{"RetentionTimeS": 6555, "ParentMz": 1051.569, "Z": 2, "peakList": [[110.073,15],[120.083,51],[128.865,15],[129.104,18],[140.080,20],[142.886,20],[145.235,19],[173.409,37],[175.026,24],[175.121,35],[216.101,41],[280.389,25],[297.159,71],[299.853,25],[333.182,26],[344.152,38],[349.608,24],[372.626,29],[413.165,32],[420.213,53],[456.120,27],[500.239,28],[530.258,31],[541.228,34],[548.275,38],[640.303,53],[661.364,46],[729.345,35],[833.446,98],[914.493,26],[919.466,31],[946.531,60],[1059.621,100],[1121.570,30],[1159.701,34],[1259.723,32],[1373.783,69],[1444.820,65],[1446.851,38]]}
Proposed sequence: GASVEDVANTVLITALQSEGK, 99%
Theoretical neutral mass: 2101.0903 Da; Share of listed intensity explained: 61%; Neutral mass: 2101.123 Da
Assigned peaks: y10 = 1059.621, y8 = 833.446, b4-18 = 297.159, y13 = 1373.783, y14 = 1444.820, y9 = 946.531, b7-18 = 640.303, y4 = 420.213, y6 = 661.364, b3 = 216.101, internal VED = 344.152, y5 = 548.275, b8 = 729.345, b6-18 = 541.228, y12 = 1259.723, y5-18 = 530.258, y3 = 333.182, y1-18 = 129.104

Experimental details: Protease: trypsin. Spectra were acquired by HCD fragmentation; the instrument was Orbitrap Fusion.